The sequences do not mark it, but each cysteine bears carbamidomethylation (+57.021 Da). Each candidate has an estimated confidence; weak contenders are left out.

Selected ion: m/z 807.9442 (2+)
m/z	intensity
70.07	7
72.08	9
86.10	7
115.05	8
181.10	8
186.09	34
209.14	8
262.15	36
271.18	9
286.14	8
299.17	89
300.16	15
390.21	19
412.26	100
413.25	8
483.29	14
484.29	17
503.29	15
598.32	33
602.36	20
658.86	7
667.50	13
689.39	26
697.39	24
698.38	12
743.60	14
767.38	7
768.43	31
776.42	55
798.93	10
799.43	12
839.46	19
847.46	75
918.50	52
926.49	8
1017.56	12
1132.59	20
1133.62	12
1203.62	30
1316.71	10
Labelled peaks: {"262.15": "y2", "390.21": "y3", "503.29": "y4", "602.36": "y5", "689.39": "y6", "776.42": "y7", "847.46": "y8", "918.50": "y9", "1017.56": "y10", "1132.59": "y11", "1203.62": "y12", "1316.71": "y13", "658.86": "y13++", "115.05": "b1", "186.09": "b2", "299.17": "b3", "412.26": "b4", "483.29": "b5", "598.32": "b6", "697.39": "b7", "768.43": "b8", "839.46": "b9", "926.49": "b10", "271.18": "a3", "798.93": "precursor-H2O++", "799.43": "precursor-NH3++", "286.14": "internal ADV", "72.08": "imm. V", "86.10": "imm. L/I"}
Putative IDs:
1. [Carbamyl]-AALIADVAASSVLQSR (90%)
PTMs: carbamylation on the N-terminus | Molecular formula: C68H119N21O24 | Intensity explained: 87% | Measured neutral mass: 1613.874 Da | Order not shown by the fragments: S15-R16

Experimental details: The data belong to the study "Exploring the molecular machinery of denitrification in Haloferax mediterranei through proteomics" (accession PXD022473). Sample species: Haloferax mediterranei ATCC 33500. Recorded for this sample: strain: R-4 (ATCC 33500); material: membrane fraction (detergent micelles); genotype: wild type; treatment: anaerobic with 50 mM nitrate (denitrifying); time: 6 days anaerobic incubation; medium: 20% salt water with 0.5% yeast extract; extract: Triton X-100 solubilised membrane proteins; method: reversed-phase peptide LC, positive ESI QTOF, Auto MS/MS. Proteolytic enzyme: trypsin. Fragmentation type: CID.